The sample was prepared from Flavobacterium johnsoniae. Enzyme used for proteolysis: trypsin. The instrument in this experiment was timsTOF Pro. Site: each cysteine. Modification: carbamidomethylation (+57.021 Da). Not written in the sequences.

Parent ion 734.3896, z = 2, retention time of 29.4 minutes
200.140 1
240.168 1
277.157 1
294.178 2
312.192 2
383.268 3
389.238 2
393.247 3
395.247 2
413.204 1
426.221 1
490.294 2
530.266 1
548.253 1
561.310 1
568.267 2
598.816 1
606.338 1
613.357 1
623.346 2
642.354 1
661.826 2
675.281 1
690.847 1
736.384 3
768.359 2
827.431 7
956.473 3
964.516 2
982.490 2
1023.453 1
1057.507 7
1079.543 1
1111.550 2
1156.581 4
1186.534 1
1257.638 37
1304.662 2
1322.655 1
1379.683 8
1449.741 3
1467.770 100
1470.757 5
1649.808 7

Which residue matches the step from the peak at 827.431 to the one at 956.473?
It works out to 129.042, which fits glutamate (E) (residue mass 129.043).

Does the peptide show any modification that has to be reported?
No, nothing to report.

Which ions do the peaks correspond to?
389.238 (y3 +LEK); 490.294 (y4 +T); 827.431 (y7 +HAE); 956.473 (y8 +E); 1057.507 (y9 +T); 1156.581 (y10 +V); 1257.638 (y11 +T); 312.192 (b3 +PIT); 1079.543 (b10); 294.178 (b3-H2O); 393.247 (b4-H2O); 623.346 (b6-H2O); 1467.770 (precursor)

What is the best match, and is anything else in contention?
  PITVTEHAETLEK | confident